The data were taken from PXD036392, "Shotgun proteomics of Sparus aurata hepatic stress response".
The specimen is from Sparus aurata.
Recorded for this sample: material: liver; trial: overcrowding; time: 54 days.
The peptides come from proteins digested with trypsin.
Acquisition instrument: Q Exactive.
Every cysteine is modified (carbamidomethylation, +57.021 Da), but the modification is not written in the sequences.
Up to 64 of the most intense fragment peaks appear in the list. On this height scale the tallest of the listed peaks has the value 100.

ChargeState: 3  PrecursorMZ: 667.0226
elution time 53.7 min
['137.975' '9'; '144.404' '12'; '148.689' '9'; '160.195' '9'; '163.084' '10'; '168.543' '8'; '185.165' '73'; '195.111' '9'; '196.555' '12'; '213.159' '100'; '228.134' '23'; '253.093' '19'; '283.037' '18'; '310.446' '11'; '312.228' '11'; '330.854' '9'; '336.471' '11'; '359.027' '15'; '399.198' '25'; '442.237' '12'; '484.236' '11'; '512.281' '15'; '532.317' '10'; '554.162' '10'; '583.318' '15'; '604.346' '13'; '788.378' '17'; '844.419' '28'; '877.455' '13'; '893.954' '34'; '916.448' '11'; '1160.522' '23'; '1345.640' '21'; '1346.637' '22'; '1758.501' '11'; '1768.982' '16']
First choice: IVVLTQGKDETTMALHDK, 90%
Modified residues: none
Elemental formula: C86H147N23O29S
Calculated mass: 1998.0456 Da
Precursor mass error: +0.2 ppm
Explained intensity: 59%
Bond coverage: 8 of 17
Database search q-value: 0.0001
Neutral mass: 1998.046 Da
Order taken from the database: I1-V2, L4-Q6, G7-K8, D9-E10, T11-M13, H16-K18
Peak assignments: 185.165 is a2+ | 213.159 is b2+ | 253.093 is int. HD | 312.228 is b3+ | 399.198 is y3+ | 512.281 is y4+ | 583.318 is y5+ | 844.419 is y15++ | 893.954 is y16++ | 916.448 is y8+ | 1160.522 is y10+ | 1345.640 is y12+ | 1346.637 is y12+ iso1